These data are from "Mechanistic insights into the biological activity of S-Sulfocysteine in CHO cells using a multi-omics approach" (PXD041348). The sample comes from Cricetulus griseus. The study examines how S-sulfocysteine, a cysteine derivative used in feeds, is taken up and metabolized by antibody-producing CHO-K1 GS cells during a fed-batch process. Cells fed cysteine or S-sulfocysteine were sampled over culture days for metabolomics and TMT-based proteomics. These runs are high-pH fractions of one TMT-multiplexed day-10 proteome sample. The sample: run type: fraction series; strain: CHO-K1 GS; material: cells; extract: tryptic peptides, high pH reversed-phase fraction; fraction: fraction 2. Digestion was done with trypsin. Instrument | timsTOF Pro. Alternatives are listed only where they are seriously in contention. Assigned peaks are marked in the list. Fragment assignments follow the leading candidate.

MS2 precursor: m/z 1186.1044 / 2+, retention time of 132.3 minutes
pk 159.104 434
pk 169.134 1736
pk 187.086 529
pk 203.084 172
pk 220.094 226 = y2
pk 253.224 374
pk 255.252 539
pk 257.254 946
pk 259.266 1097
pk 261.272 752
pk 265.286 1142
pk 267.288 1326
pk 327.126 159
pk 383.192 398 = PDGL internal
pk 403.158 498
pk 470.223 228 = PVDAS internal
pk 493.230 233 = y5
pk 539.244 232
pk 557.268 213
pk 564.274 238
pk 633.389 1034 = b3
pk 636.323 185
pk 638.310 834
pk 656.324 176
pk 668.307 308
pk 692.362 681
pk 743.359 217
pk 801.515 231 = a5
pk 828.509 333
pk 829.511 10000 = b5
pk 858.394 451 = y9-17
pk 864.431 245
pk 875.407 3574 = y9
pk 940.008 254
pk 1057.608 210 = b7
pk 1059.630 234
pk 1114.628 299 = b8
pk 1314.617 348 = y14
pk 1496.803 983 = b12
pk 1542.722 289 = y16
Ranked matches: {"(tmtpro)-TVQPVPMGPDGLPVDASSVSN": 0.90}
Modifications: a TMTpro tag on the N-terminus
Formula: C96[13C]7H168N24[15N]2O35S
Monoisotopic mass: 2370.2062 Da
Mass error: -5.0 ppm
Bond coverage: 7 of 20
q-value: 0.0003
Neutral mass: 2370.194 Da
Order taken from the database: T1-Q3, P4-V5, P6-M7, P9-L12, P13-A16, S17-V19, S20-N21